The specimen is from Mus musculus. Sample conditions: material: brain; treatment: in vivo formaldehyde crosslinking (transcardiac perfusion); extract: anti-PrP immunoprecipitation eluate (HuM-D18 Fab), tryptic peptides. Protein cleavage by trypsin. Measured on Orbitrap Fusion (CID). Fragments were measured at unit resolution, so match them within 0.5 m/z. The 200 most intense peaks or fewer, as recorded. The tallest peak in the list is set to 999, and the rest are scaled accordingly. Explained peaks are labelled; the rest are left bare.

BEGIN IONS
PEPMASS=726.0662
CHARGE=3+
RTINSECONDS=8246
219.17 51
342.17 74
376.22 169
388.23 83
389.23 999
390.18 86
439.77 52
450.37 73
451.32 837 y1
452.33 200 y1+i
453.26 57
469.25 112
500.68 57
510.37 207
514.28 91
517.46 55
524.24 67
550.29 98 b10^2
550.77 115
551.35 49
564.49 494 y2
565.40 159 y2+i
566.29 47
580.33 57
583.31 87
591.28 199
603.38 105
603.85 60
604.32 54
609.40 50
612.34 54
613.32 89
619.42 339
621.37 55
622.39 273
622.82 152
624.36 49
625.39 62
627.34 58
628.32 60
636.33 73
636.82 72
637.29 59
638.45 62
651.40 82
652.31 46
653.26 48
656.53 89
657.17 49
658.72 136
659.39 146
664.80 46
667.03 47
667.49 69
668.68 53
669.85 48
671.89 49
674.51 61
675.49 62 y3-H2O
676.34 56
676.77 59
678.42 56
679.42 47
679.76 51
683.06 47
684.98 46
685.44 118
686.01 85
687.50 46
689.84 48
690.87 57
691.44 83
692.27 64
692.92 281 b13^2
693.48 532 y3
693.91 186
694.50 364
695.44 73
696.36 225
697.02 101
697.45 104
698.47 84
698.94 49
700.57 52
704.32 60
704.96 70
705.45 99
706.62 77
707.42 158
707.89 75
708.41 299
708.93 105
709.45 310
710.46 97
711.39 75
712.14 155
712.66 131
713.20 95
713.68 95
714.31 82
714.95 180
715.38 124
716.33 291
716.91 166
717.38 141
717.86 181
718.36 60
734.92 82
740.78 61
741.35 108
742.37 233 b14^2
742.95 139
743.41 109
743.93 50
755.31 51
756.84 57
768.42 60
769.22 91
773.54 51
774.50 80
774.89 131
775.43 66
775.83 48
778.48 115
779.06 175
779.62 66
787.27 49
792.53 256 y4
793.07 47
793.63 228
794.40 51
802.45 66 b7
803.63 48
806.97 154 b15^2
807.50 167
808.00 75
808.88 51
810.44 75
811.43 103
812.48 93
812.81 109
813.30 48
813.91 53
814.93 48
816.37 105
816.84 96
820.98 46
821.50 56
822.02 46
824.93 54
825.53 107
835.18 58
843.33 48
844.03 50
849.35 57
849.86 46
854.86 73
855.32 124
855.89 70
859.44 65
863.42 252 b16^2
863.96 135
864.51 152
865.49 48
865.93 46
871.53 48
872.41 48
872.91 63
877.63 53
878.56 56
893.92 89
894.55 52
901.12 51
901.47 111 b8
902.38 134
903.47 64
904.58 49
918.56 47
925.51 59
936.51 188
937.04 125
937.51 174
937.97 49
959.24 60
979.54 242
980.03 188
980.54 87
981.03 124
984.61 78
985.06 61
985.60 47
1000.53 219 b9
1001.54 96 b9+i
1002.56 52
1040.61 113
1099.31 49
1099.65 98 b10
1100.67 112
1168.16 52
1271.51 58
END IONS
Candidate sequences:
#1 MQVNAEEVVVGDLVEIK[+304.2054]	0.99
Intensity explained: 19%; Bond coverage: 8 of 16; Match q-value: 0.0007; Source protein: Sodium/potassium-transporting ATPase subunit alpha-3 (Atp1a3, Q6PIC6); Position in protein: 168-184